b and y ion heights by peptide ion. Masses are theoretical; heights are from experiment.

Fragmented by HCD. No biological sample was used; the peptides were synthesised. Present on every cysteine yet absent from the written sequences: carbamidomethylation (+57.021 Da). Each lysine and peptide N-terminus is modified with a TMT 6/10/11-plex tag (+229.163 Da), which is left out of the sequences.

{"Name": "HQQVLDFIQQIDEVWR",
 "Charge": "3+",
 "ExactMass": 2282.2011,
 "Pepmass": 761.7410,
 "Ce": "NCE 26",
 "peaks": [[175.119, 6, "y1+"], [312.177, 15, "b3++"], [361.198, 11, "y2+"], [361.711, 29, "b4++"], [367.229, 4, "b1+"], [418.253, 10, "b5++"], [460.267, 6, "y3+"], [473.243, 1, "y7++"], [475.766, 100, "b6++"], [495.288, 3, "b2+"], [537.272, 4, "y8++"], [549.301, 55, "b7++"], [589.309, 10, "y4+"], [593.814, 2, "y9++"], [605.843, 17, "b8++"], [623.346, 5, "b3+"], [669.872, 15, "b9++"], [704.336, 30, "y5+"], [722.415, 8, "b4+"], [733.901, 19, "b10++"], [790.443, 5, "b11++"], [817.420, 27, "y6+"], [835.499, 8, "b5+"], [847.957, 3, "b12++"], [912.478, 5, "b13++"], [945.479, 28, "y7+"], [950.526, 16, "b6+"], [962.012, 2, "b14++"], [1073.537, 40, "y8+"], [1097.594, 16, "b7+"], [1186.621, 9, "y9+"], [1210.678, 17, "b8+"], [1333.690, 4, "y10+"], [1338.737, 4, "b9+"], [1448.717, 5, "y11+"]]}

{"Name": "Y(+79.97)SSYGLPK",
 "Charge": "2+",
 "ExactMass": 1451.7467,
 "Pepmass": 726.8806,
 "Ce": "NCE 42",
 "peaks": [[376.276, 15, "y1+"], [473.328, 100, "y2+"], [560.232, 8, "b2+"], [586.413, 5, "y3+"], [643.434, 9, "y4+"], [647.264, 9, "b3+"], [806.497, 4, "y5+"], [810.327, 9, "b4+"], [867.349, 27, "b5+"], [893.529, 2, "y6+"], [980.433, 14, "b6+"]]}

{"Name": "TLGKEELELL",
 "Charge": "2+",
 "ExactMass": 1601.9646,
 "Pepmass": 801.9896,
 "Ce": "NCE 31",
 "peaks": [[245.186, 2, "y2+"], [331.218, 6, "b1+"], [444.302, 4, "b2+"], [494.316, 7, "b5++"], [501.323, 2, "b3+"], [558.837, 25, "b6++"], [615.379, 22, "b7++"], [636.884, 3, "y9++"], [679.900, 100, "b8++"], [736.442, 66, "b9++"], [858.581, 1, "b4+"], [1116.667, 1, "b6+"], [1159.677, 4, "y8+"], [1229.751, 1, "b7+"], [1272.761, 4, "y9+"], [1358.793, 1, "b8+"]]}

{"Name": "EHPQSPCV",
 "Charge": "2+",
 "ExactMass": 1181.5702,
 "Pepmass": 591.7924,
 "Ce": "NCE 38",
 "peaks": [[278.117, 27, "y2+"], [359.213, 30, "b1+"], [361.195, 13, "b4++"], [375.170, 48, "y3+"], [404.711, 12, "b5++"], [453.238, 3, "b6++"], [462.202, 10, "y4+"], [496.272, 100, "b2+"], [593.324, 7, "b3+"], [687.313, 3, "y6+"], [721.383, 26, "b4+"], [808.415, 13, "b5+"]]}